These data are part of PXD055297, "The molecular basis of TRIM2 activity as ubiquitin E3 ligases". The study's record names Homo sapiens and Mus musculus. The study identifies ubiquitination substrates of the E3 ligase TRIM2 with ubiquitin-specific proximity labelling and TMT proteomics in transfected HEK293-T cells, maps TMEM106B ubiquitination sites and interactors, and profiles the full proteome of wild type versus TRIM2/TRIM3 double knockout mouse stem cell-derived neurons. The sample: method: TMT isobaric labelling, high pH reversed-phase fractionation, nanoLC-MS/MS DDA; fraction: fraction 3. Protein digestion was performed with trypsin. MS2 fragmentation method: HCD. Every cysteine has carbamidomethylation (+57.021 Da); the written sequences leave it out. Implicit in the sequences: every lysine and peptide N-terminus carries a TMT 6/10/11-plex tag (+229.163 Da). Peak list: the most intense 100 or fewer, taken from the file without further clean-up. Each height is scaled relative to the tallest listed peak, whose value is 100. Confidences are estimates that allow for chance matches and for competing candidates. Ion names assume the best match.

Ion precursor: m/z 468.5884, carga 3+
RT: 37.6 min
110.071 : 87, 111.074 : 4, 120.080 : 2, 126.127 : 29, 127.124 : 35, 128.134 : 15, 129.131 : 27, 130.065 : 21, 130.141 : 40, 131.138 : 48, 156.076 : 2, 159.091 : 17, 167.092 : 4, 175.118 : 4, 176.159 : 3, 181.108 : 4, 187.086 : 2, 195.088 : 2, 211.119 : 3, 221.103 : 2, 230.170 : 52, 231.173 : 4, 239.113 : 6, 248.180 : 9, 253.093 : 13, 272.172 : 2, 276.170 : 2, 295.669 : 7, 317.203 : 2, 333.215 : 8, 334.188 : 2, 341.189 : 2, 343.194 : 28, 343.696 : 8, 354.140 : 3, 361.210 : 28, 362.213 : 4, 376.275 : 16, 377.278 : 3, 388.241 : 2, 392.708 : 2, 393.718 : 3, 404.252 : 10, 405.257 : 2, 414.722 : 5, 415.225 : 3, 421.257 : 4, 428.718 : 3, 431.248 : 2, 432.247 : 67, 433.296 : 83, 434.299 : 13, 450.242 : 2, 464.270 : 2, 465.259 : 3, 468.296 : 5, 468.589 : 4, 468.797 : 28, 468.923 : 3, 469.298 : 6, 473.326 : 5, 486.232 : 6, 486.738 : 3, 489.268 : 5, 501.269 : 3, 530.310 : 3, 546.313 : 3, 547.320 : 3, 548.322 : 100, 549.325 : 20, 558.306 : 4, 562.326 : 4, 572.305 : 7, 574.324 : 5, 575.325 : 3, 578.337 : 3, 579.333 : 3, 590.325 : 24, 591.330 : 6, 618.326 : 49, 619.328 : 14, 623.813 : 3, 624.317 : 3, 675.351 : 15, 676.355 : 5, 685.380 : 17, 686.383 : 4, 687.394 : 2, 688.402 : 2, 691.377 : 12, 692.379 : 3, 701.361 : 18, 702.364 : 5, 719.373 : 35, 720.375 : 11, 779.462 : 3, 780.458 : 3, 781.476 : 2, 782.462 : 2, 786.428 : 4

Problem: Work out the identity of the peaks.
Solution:
| m/z | ion |
|---|---|
| 376.28 | y1+ |
| 433.30 | y2+ |
| 548.32 | y3+ |
| 685.38 | y4+ |
| 343.19 | y4++ |
| 786.43 | y5+ |
| 393.72 | y5++ |
| 361.21 | b1+ |
| 432.25 | b2+ |
| 618.33 | b3+ |
| 719.37 | b4+ |
| 428.72 | b5++ |
| 486.23 | b6++ |
| 530.31 | y3-H2O+ |
| 334.19 | y4-H2O++ |
| 701.36 | b4-H2O+ |
| 333.22 | a1+ |
| 404.25 | a2+ |
| 590.33 | a3+ |
| 691.38 | a4+ |
| 468.59 | precursor+++ |
| 211.12 | internal-TH-CO |
| 221.10 | internal-TH-H2O |
| 239.11 | internal-TH |
| 253.09 | internal-HD |
| 354.14 | internal-THD |
| 110.07 | imm(H) |
| 159.09 | imm(W) |
| 230.17 | cleaved tag |
| 126.13 | tag reporter |
| 127.12 | tag reporter |
| 128.13 | tag reporter |
| 129.13 | tag reporter |
| 130.14 | tag reporter |
| 131.14 | tag reporter |
| 111.07 | imm(H) isotope |
| 231.17 | cleaved tag isotope |
| 343.70 | y4++ isotope |
| 362.21 | b1+ isotope |
| 377.28 | y1+ isotope |
| 405.26 | a2+ isotope |
| 434.30 | y2+ isotope |
| 468.92 | precursor+++ isotope |
| 486.74 | b6++ isotope |
| 549.33 | y3+ isotope |
| 591.33 | a3+ isotope |
| 619.33 | b3+ isotope |
| 686.38 | y4+ isotope |
| 692.38 | a4+ isotope |
| 702.36 | b4-H2O+ isotope |
| 720.38 | b4+ isotope |

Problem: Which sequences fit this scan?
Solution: MAWTHDGK
Estimated confidence: 0.99

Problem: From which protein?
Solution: Prolyl endopeptidase (PREP, P48147, Homo sapiens), residues 176 to 183; the same sequence is also encoded elsewhere (other genes: 1).

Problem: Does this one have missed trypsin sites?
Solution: No missed cleavages.

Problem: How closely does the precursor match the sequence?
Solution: The calculated m/z comes out at 468.5884, for an error of 0.0 ppm.

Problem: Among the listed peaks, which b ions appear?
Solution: b1, b2, b3, b4, b5 and b6.